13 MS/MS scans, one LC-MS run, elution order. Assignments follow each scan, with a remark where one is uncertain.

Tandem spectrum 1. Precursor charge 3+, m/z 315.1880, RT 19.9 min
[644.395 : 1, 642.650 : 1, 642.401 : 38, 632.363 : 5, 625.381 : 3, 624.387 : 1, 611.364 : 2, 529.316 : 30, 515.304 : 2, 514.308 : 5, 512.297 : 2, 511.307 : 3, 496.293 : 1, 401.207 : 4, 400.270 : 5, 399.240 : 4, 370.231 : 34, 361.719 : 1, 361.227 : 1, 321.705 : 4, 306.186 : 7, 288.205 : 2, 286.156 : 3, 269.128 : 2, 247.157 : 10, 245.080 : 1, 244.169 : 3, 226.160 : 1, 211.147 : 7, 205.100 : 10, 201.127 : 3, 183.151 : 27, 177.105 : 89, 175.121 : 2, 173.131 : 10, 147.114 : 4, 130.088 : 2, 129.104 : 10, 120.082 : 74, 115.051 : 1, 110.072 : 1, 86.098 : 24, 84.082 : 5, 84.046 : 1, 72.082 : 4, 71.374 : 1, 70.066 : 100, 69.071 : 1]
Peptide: GFPLERPK
How sure: 0.99
Modified residues: none
Monoisotopic mass: 942.5287 Da
Stretches of unproven order: G1-F2
Identified fragments:
immonium P: 70.066
a2: 177.105
immonium F: 120.082
y5: 642.401
y6²⁺: 370.231
y4: 529.316
internal PL-CO: 183.151
immonium L/I: 86.098
y1-H2O: 129.104
b2: 205.100
y6³⁺: 247.157
internal PL: 211.147
immonium K-NH3: 84.082
y3: 400.270
internal LER: 399.240
y5²⁺: 321.705
y1: 147.114
internal ER: 286.156
y2: 244.169
y4-H2O: 511.307
y1-NH3: 130.088
y6-NH3²⁺: 361.719
immonium E-H2O: 84.046
internal PLER: 496.293
y6-H2O²⁺: 361.227
y5-H2O: 624.387
y2-H2O: 226.160

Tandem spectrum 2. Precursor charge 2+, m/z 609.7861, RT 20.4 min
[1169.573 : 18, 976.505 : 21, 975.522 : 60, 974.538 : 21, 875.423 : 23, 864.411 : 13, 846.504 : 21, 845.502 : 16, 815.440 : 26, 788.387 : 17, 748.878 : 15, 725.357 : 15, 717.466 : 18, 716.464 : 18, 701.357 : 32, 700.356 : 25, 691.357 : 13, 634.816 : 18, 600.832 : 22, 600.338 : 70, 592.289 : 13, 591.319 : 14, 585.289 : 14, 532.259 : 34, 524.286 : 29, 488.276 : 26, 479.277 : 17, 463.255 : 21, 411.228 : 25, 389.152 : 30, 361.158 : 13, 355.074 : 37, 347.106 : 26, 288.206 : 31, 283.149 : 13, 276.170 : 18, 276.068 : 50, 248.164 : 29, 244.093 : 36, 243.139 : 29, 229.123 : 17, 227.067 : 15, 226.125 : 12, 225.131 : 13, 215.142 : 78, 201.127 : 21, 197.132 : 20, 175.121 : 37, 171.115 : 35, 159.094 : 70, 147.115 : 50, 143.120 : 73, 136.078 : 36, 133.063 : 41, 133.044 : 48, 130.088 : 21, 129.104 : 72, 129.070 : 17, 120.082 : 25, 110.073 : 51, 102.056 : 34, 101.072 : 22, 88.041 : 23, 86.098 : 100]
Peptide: DQC[+57.0215]GAYIYTK
How sure: 0.80
Other candidates: none of these - 0.20
Identified fragments:
immonium L/I: 86.098
y1-H2O: 129.104
y1: 147.115
immonium C(cam): 133.044
b2: 244.093
immonium Y: 136.078
y2: 248.164
y7: 815.440
y3: 411.228
a1: 88.041
immonium Q: 101.072
y1-NH3: 130.088
b2-NH3: 227.067

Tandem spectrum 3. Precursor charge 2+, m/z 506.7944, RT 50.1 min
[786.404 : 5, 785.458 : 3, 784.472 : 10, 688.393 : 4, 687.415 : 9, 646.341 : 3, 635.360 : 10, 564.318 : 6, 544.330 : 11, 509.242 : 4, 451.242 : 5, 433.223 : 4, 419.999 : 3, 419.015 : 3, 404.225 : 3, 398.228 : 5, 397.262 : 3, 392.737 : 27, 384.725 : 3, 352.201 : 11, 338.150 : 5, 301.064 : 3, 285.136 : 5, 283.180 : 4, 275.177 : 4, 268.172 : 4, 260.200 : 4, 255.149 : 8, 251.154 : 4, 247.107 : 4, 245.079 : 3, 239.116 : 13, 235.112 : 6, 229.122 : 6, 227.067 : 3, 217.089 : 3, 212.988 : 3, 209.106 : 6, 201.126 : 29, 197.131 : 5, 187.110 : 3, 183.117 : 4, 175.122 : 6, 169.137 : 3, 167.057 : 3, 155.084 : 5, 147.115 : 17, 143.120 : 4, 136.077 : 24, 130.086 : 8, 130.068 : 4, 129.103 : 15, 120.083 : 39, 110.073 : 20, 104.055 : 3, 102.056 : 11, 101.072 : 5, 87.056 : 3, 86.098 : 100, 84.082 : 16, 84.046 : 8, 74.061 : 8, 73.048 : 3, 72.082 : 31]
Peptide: DLPGIIEGAK
How sure: 0.45
Other candidates: none of these - 0.55
Identified fragments:
immonium L/I: 86.098
a2: 201.126
y8²⁺: 392.737
y1: 147.115
immonium K-NH3: 84.082
y1-H2O: 129.103
immonium E: 102.056
y8: 784.472
y7: 687.415
y1-NH3: 130.086
immonium E-H2O: 84.046
b2: 229.122
internal LPG: 268.172
y3: 275.177
y4: 404.225

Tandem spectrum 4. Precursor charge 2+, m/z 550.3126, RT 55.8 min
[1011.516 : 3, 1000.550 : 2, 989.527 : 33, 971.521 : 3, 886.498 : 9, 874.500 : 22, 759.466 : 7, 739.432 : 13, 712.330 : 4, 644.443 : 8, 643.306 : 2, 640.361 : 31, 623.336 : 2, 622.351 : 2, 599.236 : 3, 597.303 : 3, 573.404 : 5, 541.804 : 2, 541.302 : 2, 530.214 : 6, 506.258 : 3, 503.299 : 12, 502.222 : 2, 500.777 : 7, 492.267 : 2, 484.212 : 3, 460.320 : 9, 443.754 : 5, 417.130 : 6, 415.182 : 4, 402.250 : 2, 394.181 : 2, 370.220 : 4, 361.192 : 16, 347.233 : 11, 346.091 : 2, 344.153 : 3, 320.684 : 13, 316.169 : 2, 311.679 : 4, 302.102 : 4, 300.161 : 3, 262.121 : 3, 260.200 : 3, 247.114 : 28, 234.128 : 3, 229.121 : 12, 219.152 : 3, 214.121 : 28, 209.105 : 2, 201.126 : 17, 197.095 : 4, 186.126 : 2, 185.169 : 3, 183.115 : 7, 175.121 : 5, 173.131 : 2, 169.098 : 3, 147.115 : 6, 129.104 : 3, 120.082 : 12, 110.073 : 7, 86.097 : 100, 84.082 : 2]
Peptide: VNFVHTNLR
How sure: 0.99
Modified residues: none
Monoisotopic mass: 1098.5934 Da
Stretches of unproven order: N7-L8
Identified fragments:
immonium L/I: 86.097
y5: 640.361
b2: 214.121
b3: 361.192
y5²⁺: 320.684
y6: 739.432
y4: 503.299
immonium F: 120.082
y7: 886.498
immonium H: 110.073
y8²⁺: 500.777
y7²⁺: 443.754
y1: 175.121
b2-NH3: 197.095
y6²⁺: 370.220
y5-H2O²⁺: 311.679
internal NF: 262.121
internal NF-CO: 234.128
p-NH3²⁺: 541.804
a2: 186.126
y8: 1000.550
y5-H2O: 622.351
y3: 402.250
y5-NH3: 623.336
y8-NH3²⁺: 492.267
p-H2O²⁺: 541.302

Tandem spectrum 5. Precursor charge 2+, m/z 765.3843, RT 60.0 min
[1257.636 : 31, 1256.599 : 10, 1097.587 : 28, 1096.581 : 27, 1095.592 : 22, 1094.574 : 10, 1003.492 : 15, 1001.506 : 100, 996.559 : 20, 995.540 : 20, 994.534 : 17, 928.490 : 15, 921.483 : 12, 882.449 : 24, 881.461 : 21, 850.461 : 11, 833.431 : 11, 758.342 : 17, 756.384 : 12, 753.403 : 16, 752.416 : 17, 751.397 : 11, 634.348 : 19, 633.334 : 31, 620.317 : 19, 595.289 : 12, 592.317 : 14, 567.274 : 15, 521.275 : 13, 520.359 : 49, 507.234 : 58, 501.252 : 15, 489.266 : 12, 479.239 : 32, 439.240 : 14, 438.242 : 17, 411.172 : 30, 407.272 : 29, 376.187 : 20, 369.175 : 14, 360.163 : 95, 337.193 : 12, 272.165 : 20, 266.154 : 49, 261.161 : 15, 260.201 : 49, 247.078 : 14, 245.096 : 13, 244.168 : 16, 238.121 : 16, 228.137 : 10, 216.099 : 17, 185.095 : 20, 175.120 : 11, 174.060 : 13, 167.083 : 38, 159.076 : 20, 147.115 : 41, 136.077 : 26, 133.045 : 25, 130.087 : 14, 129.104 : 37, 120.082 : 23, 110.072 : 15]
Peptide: NTNGSQFFIC[+57.0215]TIK
How sure: 0.55
Other candidates: none of these - 0.45
Identified fragments:
y2: 260.201
y1: 147.115
y1-H2O: 129.104
immonium C(cam): 133.045
immonium F: 120.082
y5: 634.348
b2: 216.099
y7: 928.490
y1-NH3: 130.087
y4: 521.275
p-H2O²⁺: 756.384

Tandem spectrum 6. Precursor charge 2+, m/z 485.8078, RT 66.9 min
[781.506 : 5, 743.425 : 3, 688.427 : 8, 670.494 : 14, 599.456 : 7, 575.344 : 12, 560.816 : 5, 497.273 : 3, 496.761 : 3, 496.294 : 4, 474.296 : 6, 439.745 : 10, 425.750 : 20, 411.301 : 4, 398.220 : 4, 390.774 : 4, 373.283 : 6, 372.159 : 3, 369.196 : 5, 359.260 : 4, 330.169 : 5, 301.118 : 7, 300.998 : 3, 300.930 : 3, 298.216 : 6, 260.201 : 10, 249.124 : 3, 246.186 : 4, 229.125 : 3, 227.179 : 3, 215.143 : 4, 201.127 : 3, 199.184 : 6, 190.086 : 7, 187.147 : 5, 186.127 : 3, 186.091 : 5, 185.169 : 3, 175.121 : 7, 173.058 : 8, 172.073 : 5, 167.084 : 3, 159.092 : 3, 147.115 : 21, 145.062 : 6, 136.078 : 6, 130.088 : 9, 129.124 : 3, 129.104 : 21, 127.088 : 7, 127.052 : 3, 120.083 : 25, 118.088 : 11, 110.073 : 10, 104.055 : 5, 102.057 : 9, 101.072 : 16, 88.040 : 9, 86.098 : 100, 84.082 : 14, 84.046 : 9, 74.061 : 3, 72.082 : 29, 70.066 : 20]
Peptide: DGQALLLLK
How sure: 0.99
Modified residues: none
Monoisotopic mass: 969.5859 Da
Stretches of unproven order: D1-G2
Identified fragments:
immonium L/I: 86.098
y1-H2O: 129.104
y1: 147.115
immonium Q: 101.072
immonium K-NH3: 84.082
y6: 670.494
y2: 260.201
a1: 88.040
y1-NH3: 130.088
immonium Q-NH3: 84.046
b2: 173.058
y5: 599.456
b3: 301.118
internal ALL: 298.216
a2: 145.062
y3: 373.283
internal ALLL: 411.301
b4: 372.159

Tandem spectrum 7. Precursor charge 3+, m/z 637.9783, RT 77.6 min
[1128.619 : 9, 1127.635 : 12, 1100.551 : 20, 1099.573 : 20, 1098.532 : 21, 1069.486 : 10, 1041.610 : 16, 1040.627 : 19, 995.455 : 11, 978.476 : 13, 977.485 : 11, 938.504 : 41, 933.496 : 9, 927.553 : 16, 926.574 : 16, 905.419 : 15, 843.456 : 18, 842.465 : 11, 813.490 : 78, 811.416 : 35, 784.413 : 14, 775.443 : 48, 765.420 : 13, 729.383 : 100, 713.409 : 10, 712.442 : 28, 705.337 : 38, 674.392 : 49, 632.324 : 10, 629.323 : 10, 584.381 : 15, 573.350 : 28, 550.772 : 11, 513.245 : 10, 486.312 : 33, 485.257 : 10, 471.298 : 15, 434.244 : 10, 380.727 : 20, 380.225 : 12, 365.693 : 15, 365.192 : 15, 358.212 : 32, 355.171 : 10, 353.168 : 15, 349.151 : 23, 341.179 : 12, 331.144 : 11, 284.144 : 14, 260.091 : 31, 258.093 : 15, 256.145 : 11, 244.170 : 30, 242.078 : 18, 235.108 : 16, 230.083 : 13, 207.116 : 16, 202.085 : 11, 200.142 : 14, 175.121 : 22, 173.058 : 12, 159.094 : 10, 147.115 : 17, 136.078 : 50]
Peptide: DGSITGPWC[+57.0215]YTTSPTLR
How sure: 0.99
Modified residues: carbamidomethylation on C9
Monoisotopic mass: 1910.8833 Da
Stretches of unproven order: D1-G2, I4-W8, P14-L16
Identified fragments:
immonium Y: 136.078
y6: 674.392
y7: 775.443
y8: 938.504
y4: 486.312
b3: 260.091
y5: 573.350
y1: 175.121
y9: 1098.532
b3-H2O: 242.078
b2: 173.058
immonium W: 159.094
b4-H2O: 355.171

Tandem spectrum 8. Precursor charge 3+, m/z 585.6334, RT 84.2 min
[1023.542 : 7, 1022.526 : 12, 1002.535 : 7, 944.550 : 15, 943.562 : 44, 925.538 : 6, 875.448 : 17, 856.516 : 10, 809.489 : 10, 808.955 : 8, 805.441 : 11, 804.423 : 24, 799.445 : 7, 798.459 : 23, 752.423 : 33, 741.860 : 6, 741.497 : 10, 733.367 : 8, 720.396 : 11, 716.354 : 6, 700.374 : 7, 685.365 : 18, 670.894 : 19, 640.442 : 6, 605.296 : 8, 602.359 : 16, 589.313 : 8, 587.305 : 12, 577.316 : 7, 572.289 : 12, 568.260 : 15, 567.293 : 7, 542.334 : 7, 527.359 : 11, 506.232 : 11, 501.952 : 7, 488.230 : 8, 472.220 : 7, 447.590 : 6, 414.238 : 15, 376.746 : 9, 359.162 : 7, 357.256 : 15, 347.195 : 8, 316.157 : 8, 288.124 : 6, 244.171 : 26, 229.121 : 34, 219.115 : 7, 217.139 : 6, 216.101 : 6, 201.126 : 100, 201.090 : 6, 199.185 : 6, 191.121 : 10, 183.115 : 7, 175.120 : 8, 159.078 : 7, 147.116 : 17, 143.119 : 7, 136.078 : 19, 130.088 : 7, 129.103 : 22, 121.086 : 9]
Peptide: TGEAFVQFASQEIAEK
How sure: 0.50
Other candidates: TGEAFVQFASQELAEK - 0.50
These differ only by I and L, which have the same mass.
Identified fragments for the leading candidate:
y7: 804.423
y1-H2O: 129.103
y1: 147.116
y8: 875.448
y5-NH3: 572.289
y9: 1022.526
b5: 506.232
b6: 605.296
y3: 347.195
y5: 589.313
b7: 733.367
b2: 159.078
y10-NH3²⁺: 567.293
y1-NH3: 130.088
b4: 359.162
b3: 288.124

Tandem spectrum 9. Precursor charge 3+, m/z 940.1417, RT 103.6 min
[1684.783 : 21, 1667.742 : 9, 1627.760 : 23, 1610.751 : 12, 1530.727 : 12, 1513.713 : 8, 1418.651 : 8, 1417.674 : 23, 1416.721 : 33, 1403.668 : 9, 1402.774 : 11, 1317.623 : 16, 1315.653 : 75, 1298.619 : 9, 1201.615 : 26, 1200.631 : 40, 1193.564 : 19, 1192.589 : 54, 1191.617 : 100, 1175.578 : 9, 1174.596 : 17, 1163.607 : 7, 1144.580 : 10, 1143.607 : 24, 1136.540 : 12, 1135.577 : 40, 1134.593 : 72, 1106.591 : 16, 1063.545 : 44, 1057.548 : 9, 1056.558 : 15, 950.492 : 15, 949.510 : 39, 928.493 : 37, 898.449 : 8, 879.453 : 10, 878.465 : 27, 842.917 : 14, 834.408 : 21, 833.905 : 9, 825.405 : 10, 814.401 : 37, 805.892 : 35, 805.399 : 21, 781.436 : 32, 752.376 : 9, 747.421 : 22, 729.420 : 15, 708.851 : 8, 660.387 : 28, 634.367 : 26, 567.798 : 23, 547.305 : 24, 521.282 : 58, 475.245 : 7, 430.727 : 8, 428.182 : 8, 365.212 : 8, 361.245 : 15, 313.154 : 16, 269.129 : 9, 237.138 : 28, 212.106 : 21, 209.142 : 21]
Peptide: HVGPGVLSMANAGPNTN[+0.9840]GSQFFIC[+57.0215]TIK
How sure: 0.85
Other candidates: HVGPGVLSMANAGPNTNGSQ[+0.9840]FFIC[+57.0215]TIK - 0.10
These differ only in where the modification sits.
Modified residues: deamidation on N17 and carbamidomethylation on C24
Monoisotopic mass: 2817.3578 Da
Stretches of unproven order: H1-V2, G3-V6, T25-K27
Identified fragments for the leading candidate:
b13: 1191.617
y11: 1315.653
b12: 1134.593
y4: 521.282
b11: 1063.545
y10: 1200.631
b10: 949.510
y7: 928.493
y14²⁺: 814.401
y14-NH3²⁺: 805.892
y12: 1416.721
y6: 781.436
b7: 660.387
b2: 237.138
b9: 878.465
y5: 634.367
b6: 547.305
y9: 1143.607
b12²⁺: 567.798
y14: 1627.760
b8: 747.421
y15: 1684.783
y14-H2O²⁺: 805.399
internal PN: 212.106
y15-NH3²⁺: 834.408
a2: 209.142
b13-NH3: 1174.596
internal PNT: 313.154
a12: 1106.591
b8-H2O: 729.420
y8: 1056.558
y3: 361.245
y15²⁺: 842.917
y21²⁺: 1136.540
y13: 1530.727
y14-NH3: 1610.751
y15-NH3: 1667.742
b16²⁺: 752.376
y15-H2O²⁺: 833.905
y11-NH3: 1298.619
internal GPN: 269.129
y13-NH3: 1513.713
y12²⁺: 708.851
internal PNTN[+0.9840]: 428.182
b9-H2O²⁺: 430.727
b8-H2O²⁺: 365.212
b10²⁺: 475.245
a13: 1163.607

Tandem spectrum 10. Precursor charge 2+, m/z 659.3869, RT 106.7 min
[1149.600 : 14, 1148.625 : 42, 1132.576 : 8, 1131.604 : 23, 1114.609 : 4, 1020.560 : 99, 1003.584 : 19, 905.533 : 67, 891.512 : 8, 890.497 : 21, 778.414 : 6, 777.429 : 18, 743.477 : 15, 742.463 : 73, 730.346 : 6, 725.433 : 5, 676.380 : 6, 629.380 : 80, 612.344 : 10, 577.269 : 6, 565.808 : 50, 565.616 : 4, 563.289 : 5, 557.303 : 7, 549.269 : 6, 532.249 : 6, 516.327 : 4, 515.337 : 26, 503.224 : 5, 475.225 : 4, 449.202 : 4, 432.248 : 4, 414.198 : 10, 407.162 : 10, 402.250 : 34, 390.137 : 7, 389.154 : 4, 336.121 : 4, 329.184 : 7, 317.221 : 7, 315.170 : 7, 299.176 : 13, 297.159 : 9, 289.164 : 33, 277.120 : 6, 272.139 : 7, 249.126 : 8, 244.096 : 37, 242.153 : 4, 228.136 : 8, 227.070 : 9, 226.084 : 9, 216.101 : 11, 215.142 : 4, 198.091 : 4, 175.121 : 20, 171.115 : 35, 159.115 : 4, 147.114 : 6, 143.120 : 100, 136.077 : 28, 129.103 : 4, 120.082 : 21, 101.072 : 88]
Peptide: VSQLLTLMDGLK
How sure: 0.90
Modified residues: none
Monoisotopic mass: 1316.7374 Da
Stretches of unproven order: V1-Q3, G10-L11
Identified fragments:
immonium Q: 101.072
y8: 890.497
y9: 1003.584
y7: 777.429
b3-H2O: 297.159
b3: 315.170
y3: 317.221
y1: 147.114
y6: 676.380
y5: 563.289
y1-H2O: 129.103
y4: 432.248
a2: 159.115
y10-NH3: 1114.609

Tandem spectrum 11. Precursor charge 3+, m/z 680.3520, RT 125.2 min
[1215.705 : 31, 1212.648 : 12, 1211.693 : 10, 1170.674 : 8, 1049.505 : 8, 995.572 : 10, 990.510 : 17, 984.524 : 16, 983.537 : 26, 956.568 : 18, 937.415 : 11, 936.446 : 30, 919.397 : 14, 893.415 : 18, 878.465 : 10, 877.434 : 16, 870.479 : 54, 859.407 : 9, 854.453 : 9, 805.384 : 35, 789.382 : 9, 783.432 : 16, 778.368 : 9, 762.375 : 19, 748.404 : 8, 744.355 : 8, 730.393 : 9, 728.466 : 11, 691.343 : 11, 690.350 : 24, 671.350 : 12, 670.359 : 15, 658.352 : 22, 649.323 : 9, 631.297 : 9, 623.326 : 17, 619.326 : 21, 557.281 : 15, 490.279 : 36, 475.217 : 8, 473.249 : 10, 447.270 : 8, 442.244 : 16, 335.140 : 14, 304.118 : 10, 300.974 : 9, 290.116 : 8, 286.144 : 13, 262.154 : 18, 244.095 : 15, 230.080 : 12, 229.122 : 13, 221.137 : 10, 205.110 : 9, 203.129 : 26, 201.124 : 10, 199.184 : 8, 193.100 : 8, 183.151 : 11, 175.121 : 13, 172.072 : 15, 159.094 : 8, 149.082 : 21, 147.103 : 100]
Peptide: VGEVTYVELLMDAEGK[+43.0058]SR
How sure: 0.90
Modified residues: carbamylation on K16
Monoisotopic mass: 2038.0041 Da
Stretches of unproven order: V1-E3, V4-Y6, L10-M11, G15-K16
Identified fragments:
y4: 490.279
y7: 805.384
y6: 690.350
y5: 619.326
y2: 262.154
b9: 990.510
b8: 877.434
y8-NH3: 919.397
y1: 175.121
b3: 286.144
y4-NH3: 473.249
b6: 649.323
b8-H2O: 859.407
b6-H2O: 631.297
b7-H2O: 730.393
b7: 748.404
y9: 1049.505

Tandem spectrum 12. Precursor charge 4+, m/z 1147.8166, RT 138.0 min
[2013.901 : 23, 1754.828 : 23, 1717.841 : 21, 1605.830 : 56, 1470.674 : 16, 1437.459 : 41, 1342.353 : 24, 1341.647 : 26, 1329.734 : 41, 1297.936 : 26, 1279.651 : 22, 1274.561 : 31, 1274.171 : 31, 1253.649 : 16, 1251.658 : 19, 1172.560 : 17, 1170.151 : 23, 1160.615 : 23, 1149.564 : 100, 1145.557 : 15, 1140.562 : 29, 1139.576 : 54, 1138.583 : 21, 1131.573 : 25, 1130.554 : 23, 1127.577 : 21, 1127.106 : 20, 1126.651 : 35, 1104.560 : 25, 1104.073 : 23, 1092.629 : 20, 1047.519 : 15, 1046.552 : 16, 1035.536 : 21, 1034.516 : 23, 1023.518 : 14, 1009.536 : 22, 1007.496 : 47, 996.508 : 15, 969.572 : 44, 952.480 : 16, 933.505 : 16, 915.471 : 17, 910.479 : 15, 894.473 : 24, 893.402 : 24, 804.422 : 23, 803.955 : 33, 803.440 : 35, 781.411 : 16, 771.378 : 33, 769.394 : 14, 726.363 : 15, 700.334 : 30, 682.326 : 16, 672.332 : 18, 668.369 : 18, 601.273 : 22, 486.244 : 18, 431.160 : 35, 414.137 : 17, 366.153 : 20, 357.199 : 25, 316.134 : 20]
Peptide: MFSEADAC[+57.0215]ELWIDEKEQWLN[+0.9840]NMQIPEKLEDLEVIQHR
How sure: 0.50
Other candidates: MFSEADAC[+57.0215]ELWIDEKEQWLNNMQIPEKLEDLEVIQHR as its M+1 isotope - 0.25; MFSEADAC[+57.0215]ELWIDEKEQWLNN[+0.9840]MQIPEKLEDLEVIQHR - 0.05; none of these - 0.20
Identified fragments for the leading candidate:
y13: 1605.830
y24³⁺: 1007.496
y13²⁺: 803.440
y32³⁺: 1341.647
y18²⁺: 1104.073
y19²⁺: 1160.615
y8: 1009.536
y30³⁺: 1279.651
y9: 1138.583
y27²⁺: 1717.841
b3: 366.153
y10: 1251.658
y20²⁺: 1253.649
y17²⁺: 1046.552
y27³⁺: 1145.557

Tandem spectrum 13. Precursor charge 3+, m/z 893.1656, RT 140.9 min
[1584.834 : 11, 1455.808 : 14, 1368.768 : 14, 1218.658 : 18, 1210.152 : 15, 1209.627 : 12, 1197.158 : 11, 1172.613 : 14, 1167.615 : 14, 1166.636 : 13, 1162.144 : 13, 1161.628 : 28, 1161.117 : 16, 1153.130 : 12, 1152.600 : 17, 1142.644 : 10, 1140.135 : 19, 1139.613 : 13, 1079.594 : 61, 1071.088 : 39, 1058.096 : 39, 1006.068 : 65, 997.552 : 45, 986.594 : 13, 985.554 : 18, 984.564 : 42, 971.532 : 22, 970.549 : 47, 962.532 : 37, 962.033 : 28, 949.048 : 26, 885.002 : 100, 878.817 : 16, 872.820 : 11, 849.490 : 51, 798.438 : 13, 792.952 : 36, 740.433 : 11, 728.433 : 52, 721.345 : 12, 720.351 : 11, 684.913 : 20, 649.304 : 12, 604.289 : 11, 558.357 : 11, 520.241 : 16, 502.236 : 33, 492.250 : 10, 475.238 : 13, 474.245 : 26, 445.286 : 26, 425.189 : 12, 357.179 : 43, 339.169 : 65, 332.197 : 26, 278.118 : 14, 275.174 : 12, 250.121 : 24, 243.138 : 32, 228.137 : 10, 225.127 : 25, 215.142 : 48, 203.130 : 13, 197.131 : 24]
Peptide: ELNYFAK[+43.0058]ALESPERPFLAILGGAK
How sure: 0.90
Modified residues: carbamylation on K7
Monoisotopic mass: 2676.4275 Da
Stretches of unproven order: E1-L2, P12-R14, P15-A18, G22-K24
Identified fragments:
y17²⁺: 885.002
b3-H2O: 339.169
y19²⁺: 1006.068
y20²⁺: 1079.594
y14²⁺: 728.433
y16²⁺: 849.490
a2: 215.142
y18²⁺: 970.549
y19-NH3²⁺: 997.552
b3: 357.179
y20-NH3²⁺: 1071.088
y18-NH3²⁺ 13C: 962.532
y15²⁺: 792.952
b4-H2O: 502.236
b2: 243.138
y21²⁺ 13C: 1161.628
y18-NH3²⁺: 962.033
y4: 332.197
y5: 445.286
b2-H2O: 225.127
y13²⁺: 684.913
y21-NH3²⁺: 1152.600
y21²⁺: 1161.117
b4: 520.241
y14: 1455.808
y10: 986.594
b5-H2O: 649.304
y3: 275.174
y22-NH3²⁺: 1209.627
y6: 558.357
internal LN: 228.137
a4: 492.250

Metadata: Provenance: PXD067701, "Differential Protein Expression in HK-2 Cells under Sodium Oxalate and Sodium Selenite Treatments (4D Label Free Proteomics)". The sample was obtained from Homo sapiens. Sample details: strain: HK-2; material: cells; treatment: sodium oxalate. The peptides result from digestion with trypsin. Run on Q Exactive, fragmented with HCD.